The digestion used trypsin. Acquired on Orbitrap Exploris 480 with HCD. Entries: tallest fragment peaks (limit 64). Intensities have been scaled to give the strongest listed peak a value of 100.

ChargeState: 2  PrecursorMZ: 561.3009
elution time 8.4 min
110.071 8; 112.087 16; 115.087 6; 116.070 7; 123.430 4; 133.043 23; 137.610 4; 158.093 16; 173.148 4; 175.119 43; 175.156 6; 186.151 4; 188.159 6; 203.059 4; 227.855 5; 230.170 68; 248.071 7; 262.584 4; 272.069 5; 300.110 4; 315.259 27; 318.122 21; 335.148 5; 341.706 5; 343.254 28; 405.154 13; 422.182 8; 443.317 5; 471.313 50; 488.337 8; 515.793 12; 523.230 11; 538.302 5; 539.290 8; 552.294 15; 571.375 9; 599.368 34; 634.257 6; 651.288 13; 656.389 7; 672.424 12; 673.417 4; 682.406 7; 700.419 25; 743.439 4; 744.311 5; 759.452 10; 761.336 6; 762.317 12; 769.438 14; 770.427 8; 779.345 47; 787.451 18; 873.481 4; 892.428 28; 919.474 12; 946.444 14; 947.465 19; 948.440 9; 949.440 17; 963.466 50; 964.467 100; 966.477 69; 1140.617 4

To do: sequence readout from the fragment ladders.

The precursor sits at m/z 561.3009 with charge 2+, so the neutral mass is 1120.587 Da.

We read the y series from the C-terminus, starting from water plus a proton (19.018):
y1 175.119: +156.101 = R
y2 335.148: +160.029 = C(+57.02)
y3 422.182: +87.034 = S
y4 523.230: +101.048 = T
y5 651.288: +128.058 = Q
y6 779.345: +128.057 = Q
Gap from the last y ion to MH+: 342.25 = L/I with the terminal +229.16

With a proton (1.007) as the starting point, the b ladder from the N-terminus reads:
b1 343.254: +342.247 = L/I with the terminal +229.16
b2 471.313: +128.059 = Q
b3 599.368: +128.055 = Q
b4 700.419: +101.051 = T
b5 787.451: +87.032 = S
From: last b ion; to: whole peptide (MH+ - H2O); difference: 316.13 = a mass that would fit C(+57.02) + R

Sequence matched: [+229.1629]-LQQTSC[+57.0215]R (theoretical mass 1120.586 Da). Note that the steps do not separate L from I.

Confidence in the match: confident, 99%
Identified fragments: y1 at 175.119; y2 at 335.148; y3 at 422.182; y4 at 523.230; y5 at 651.288; y6 at 779.345; b1 at 343.254; b2 at 471.313; b3 at 599.368; b4 at 700.419; b5 at 787.451; y1-NH3 at 158.093; y2-NH3 at 318.122; y3-NH3 at 405.154; y5-NH3 at 634.257; y6-H2O at 761.336; y6-NH3 at 762.317; b4-H2O at 682.406; b5-H2O at 769.438; b5-NH3 at 770.427; a1 at 315.259; a2 at 443.317; a3 at 571.375; a4 at 672.424; a5 at 759.452; parent-H2O++ at 552.294; internal SC[+57.0215] at 248.071; immonium R-NH3 at 112.087; immonium C(cam) at 133.043; tag ion at 230.170